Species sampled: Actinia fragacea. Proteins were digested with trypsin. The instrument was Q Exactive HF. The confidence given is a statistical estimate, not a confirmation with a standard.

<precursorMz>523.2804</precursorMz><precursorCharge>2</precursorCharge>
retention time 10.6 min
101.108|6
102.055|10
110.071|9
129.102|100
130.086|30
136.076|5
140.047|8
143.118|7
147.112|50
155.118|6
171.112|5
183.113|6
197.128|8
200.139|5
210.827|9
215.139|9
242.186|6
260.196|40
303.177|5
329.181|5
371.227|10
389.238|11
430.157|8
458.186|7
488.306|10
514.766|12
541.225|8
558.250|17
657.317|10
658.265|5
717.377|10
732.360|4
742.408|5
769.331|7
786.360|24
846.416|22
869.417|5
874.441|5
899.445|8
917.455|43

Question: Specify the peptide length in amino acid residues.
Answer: 9 residues.

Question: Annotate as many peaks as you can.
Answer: {"y1": 147.11, "y2": 260.20, "y3": 389.24, "y4": 488.31, "y6": 717.38, "y7": 846.42, "y8": 917.46, "b2": 200.14, "b3": 329.18, "b5": 558.25, "b6": 657.32, "b7": 786.36, "b8": 899.45, "y1-H2O": 129.10, "y1-NH3": 130.09, "y2-H2O": 242.19, "y3-H2O": 371.23, "b2-NH3": 183.11, "b5-NH3": 541.23, "b7-NH3": 769.33, "a1": 101.11, "parent-NH3++": 514.77, "int. AEND": 430.16, "int. ENDV": 458.19, "immonium E": 102.06}

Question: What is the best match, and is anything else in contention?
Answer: KAENDVELK
Estimated confidence: firm

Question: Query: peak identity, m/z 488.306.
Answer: The ion at m/z 488.306 is y4, corresponding to the last 4 residues (VELK), charge 1+.

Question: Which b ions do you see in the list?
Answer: b2, b3, b5, b6, b7 and b8.

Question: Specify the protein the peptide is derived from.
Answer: GRIP and coiled-coil domain-containing protein 2-like (LOC116301995, A0A6P8IJG5, Actinia tenebrosa), residues 627 to 635.